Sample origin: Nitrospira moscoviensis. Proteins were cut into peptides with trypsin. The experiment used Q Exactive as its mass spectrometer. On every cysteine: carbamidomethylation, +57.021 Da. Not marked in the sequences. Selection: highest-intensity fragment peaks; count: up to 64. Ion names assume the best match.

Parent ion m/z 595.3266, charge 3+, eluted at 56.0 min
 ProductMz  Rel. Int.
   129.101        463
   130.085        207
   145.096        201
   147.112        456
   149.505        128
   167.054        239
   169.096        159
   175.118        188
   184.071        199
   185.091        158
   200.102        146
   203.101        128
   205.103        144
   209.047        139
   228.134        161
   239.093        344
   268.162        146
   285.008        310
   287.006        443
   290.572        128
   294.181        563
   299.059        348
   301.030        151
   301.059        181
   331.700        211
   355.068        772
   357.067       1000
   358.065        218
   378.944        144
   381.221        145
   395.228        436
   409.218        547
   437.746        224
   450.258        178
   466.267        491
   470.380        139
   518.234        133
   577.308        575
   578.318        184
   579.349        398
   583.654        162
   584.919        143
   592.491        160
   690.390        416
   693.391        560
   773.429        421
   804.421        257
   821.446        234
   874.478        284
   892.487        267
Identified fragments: y1-H2O at 129.10; y1-NH3 at 130.09; y1 at 147.11; int. PA at 169.10; int. TT-H2O at 185.09; int. AQ at 200.10; int. TT at 203.10; int. NI at 228.13; y2 at 294.18; a4 at 381.22; y3 at 395.23; b4 at 409.22; b9-H2O(2+) at 437.75; y4 at 466.27; b6 at 577.31; y5 at 579.35; b7 at 690.39; y6 at 693.39; b8-H2O at 773.43; y7-NH3 at 804.42; y7 at 821.45; b9-H2O at 874.48; b9 at 892.49
First choice: TGIHPAITTAQNIATFK - 99%
PTMs: none
Molecular formula: C80H130N22O24
Calculated monoisotopic mass: 1782.9628 Da
Error: -2.7 ppm
Explained intensity: 53%
From protein: Leucine--tRNA ligase (leuS, A0A0K2GJ43)
Position in protein: 94-110
Protein's organism: Nitrospira moscoviensis